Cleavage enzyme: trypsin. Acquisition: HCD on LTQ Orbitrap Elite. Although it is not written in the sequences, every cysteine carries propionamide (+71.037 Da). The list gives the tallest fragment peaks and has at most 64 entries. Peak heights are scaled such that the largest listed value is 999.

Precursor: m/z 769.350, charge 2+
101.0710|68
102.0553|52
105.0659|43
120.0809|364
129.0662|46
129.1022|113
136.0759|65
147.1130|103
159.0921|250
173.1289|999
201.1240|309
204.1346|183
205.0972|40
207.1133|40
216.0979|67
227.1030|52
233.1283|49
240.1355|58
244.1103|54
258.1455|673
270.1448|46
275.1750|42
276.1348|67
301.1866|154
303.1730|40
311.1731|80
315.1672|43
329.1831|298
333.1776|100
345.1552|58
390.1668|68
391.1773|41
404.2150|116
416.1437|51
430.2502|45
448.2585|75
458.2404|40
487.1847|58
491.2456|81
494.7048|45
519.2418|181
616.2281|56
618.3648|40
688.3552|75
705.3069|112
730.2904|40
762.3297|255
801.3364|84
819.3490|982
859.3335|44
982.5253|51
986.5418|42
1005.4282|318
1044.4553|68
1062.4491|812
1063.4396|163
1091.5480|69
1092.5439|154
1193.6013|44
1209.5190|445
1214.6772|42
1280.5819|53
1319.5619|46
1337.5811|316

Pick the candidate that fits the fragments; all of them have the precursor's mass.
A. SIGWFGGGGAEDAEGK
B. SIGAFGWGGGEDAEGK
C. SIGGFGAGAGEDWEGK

Chosen: B (SIGAFGWGGGEDAEGK). For the b and y ions, the match counts are 8 for A, 15 for B and 7 for C.

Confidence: 99%
Annotated peaks: 147.11 is y1; 204.13 is y2; 333.18 is y3; 404.22 is y4; 519.24 is y5; 705.31 is y7; 762.33 is y8; 819.35 is y9; 1005.43 is y10; 1062.45 is y11; 1209.52 is y12; 1337.58 is y14; 201.12 is b2; 258.15 is b3; 329.18 is b4; 129.10 is y1-H2O; 315.17 is y3-H2O; 801.34 is y9-H2O; 494.70 is y10-NH3^2+; 1319.56 is y14-H2O; 240.14 is b3-H2O; 311.17 is b4-H2O; 458.24 is b5-H2O; 173.13 is a2; 301.19 is a4; 101.07 is int GA-CO; 129.07 is int GA; 205.10 is int FG; 244.11 is int GW; 276.13 is int GAF; 391.18 is int FGW; 102.06 is imm(E); 120.08 is imm(F); 159.09 is imm(W)